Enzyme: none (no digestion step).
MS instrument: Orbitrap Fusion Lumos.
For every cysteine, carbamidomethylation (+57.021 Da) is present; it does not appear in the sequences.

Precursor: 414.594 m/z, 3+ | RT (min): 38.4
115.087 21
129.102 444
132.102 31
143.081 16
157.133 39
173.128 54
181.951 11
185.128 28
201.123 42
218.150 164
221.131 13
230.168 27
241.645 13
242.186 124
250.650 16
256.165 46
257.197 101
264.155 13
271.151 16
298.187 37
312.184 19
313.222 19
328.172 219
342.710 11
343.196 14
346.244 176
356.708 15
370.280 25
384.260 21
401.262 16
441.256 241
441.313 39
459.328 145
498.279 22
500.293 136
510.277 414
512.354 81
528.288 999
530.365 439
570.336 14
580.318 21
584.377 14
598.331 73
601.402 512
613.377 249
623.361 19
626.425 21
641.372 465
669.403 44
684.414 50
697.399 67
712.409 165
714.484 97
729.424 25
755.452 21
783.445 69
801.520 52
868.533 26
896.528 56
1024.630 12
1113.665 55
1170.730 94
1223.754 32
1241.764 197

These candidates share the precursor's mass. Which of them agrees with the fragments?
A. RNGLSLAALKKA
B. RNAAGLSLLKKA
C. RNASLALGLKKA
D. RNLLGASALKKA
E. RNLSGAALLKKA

A; RNGLSLAALKKA. Count the b and y ions that match: 20 for A, 8 for B, 8 for C, 11 for D and 10 for E.

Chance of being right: 99%
Labelled peaks: int AA-CO 115.087; int AA 143.081; int LA-CO 157.133; int LA 185.128; y2-NH3 201.123; y2 218.150; b4++ 221.131; y4++ 230.168; int LK 242.186; int LAA 256.165; int KK 257.197; b2 271.151; b6-H2O++ 312.184; int ALK 313.222; b3 328.172; int SLAA 343.196; y3 346.244; b7++ 356.708; int LKK 370.280; int AALK 384.260; y8++ 401.262; b4 441.256; y4 459.328; a5 500.293; b5-H2O 510.277; b5 528.288; y5 530.365; y6-NH3 584.377; y6 601.402; a6 613.377; b6-H2O 623.361; b6 641.372; a7 684.414; b7 712.409; y7 714.484; a8 755.452; b8 783.445; y8 801.520; a9 868.533; b9 896.528; b10 1024.630; precursor 1241.764